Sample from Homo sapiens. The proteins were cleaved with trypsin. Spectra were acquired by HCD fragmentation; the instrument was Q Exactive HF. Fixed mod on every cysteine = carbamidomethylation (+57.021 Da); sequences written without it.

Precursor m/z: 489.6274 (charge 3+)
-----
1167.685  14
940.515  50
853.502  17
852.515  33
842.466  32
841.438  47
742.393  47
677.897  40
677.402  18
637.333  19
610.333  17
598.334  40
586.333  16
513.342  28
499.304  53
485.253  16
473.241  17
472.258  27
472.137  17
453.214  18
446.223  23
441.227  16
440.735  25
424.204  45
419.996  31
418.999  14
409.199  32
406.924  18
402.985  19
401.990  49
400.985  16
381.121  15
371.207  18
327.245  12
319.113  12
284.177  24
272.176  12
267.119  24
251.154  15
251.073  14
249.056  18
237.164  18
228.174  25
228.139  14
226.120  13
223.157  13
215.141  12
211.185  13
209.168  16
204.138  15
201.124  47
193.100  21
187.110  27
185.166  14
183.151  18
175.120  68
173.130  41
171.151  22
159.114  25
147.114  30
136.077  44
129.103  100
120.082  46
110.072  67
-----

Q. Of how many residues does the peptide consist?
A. Residue count: 14.

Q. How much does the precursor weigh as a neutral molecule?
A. 1465.860 Da, the result of (m/z minus 1.00728) times 3.

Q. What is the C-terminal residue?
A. Lysine, i.e. K.

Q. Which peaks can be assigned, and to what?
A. 147.114 -> y1+ +K | 284.177 -> y2+ +H | 371.207 -> y3+ +S | 598.334 -> y5+ +NI | 742.393 -> y7+ +GS | 841.438 -> y8+ +V | 940.515 -> y9+ +V | 1167.685 -> y11+ +VK | 677.402 -> y13++ +SV | 201.124 -> b2+ +IS | 129.103 -> y1-H2O+ | 852.515 -> b9-NH3+ | 173.130 -> a2+ | 110.072 -> imm(H)

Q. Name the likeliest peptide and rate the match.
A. ISVVKVVGSNISHK
Confidence: 0.99

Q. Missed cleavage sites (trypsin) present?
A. The chain stayed uncut after K5, which makes 1.

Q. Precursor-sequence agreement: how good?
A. theoretical_mz=489.6278; error=-0.9 ppm.